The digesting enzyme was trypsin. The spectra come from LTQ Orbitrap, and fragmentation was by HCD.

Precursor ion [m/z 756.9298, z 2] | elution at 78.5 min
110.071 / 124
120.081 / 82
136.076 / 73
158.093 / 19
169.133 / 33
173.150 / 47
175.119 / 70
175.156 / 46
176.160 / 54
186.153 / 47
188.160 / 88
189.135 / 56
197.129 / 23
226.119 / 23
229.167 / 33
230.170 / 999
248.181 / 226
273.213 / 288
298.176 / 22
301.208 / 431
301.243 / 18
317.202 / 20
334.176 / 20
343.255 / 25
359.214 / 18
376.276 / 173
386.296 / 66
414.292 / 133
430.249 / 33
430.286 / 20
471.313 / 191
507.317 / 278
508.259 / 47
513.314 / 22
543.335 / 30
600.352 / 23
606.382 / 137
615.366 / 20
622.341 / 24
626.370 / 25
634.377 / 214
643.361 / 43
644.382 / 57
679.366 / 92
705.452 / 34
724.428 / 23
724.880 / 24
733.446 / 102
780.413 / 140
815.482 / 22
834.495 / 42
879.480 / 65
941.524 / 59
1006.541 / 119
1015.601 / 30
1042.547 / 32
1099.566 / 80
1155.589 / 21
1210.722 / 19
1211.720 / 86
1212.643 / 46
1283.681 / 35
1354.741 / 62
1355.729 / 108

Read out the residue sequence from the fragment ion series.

The precursor's neutral mass is 1511.845 Da, given m/z 756.9298 and charge 2+.

y series, read from the C-terminus, beginning at water plus a proton (19.018):
y1 376.276: +357.258 = K(+229.16)
y2 507.317: +131.041 = M
y3 622.341: +115.024 = D
y4 679.366: +57.025 = G
y5 780.413: +101.047 = T
y6 879.480: +99.067 = V
y7 1042.547: +163.067 = Y
y8 1099.566: +57.019 = G
y9 1212.643: +113.077 = L/I
From the end of the y ladder to the whole peptide (MH+): 300.21 = A with the terminal +229.16

b series, N-terminal end first, starting from the mass of a proton (1.007):
b1 301.208: +300.201 = A with the terminal +229.16
b2 414.292: +113.084 = L/I
b3 471.313: +57.021 = G
b4 634.377: +163.064 = Y
b5 733.446: +99.069 = V
b6 834.495: +101.049 = T
b8 1006.541: +172.046 = possibly D + G (order not shown)
How far from the last b ion to MH+ minus water? 488.30 = possibly K(+229.16) + M (order not shown)

Spectrum assigned to (tmt)-ALGYVTGDMK(tmt) (calc. 1511.842 Da). The mass differences alone cannot distinguish L from I.

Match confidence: 0.99
Assignments: 230.17 = whole tag, 301.21 = b1+, 273.21 = a1+, 507.32 = y2+, 634.38 = b4+, 471.31 = b3+, 376.28 = y1+, 780.41 = y5+, 606.38 = a4+, 414.29 = b2+, 1006.54 = b8+, 733.45 = b5+, 679.37 = y4+, 1099.57 = y8+, 136.08 = Imm-Y, 386.30 = a2+, 879.48 = y6+, 1212.64 = y9+, 834.50 = b6+, 705.45 = a5+, 1042.55 = y7+, 622.34 = y3+, 334.18 = internal LGY